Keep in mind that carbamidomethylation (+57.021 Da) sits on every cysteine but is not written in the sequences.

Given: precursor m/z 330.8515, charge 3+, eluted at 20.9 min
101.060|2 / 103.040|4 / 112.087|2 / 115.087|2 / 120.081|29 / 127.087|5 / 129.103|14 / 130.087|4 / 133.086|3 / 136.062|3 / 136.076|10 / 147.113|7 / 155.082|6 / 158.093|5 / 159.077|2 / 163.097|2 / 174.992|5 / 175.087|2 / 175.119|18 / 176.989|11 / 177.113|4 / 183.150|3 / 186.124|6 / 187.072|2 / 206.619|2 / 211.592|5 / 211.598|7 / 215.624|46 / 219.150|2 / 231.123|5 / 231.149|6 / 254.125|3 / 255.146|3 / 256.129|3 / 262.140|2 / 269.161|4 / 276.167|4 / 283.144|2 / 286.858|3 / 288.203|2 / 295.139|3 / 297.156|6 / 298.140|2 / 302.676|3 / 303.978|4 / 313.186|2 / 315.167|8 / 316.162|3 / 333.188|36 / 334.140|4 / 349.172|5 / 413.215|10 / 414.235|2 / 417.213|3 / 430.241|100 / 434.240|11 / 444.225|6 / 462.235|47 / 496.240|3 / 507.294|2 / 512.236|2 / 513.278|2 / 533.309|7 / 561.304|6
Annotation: y1 +R 175.119, y2 +T 276.167, y3 +G 333.188, y4 +P 430.241, y4++ 215.624, b2 +KG 186.124, b3 +E 315.167, b4 +F 462.235, b5 +V 561.304, y1-NH3 158.093, y3-NH3 316.162, y4-NH3 413.215, y4-H2O++ 206.619, b3-H2O 297.156, b3-NH3 298.140, b4-H2O 444.225, a4 434.240, a5 533.309, int PG-CO 127.087, int PG 155.082, int GT 159.077, int GE 187.072, int PGT 256.129, int GEF 334.140, Imm-R-NH3 112.087, Imm-F 120.081
Candidate peptides:
1. KGEFVPGTR, probability 0.99
Mods: none
Molecular formula: C44H71N13O13
Calculated mass: 989.5294 Da
Mass error: +3.3 ppm
Intensity explained: 71%
Cleavages seen: 7 of 8
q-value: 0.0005
Taxon: Mus musculus
Order taken from the database: K1-G2

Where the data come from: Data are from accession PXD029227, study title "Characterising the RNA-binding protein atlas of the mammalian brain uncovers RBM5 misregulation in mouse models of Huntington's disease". Sample: Mus musculus. Sample conditions: material: brain hemisphere dissociated cells; genotype: wild type (R6/2 littermate); treatment: UV cross-linked (254 nm); extract: oligo(dT) pull-down of RNA-bound peptides; method: Q Exactive HF, C18 nanoLC, DDA. Peptides were generated by digestion with trypsin. MS2 fragmentation method: HCD.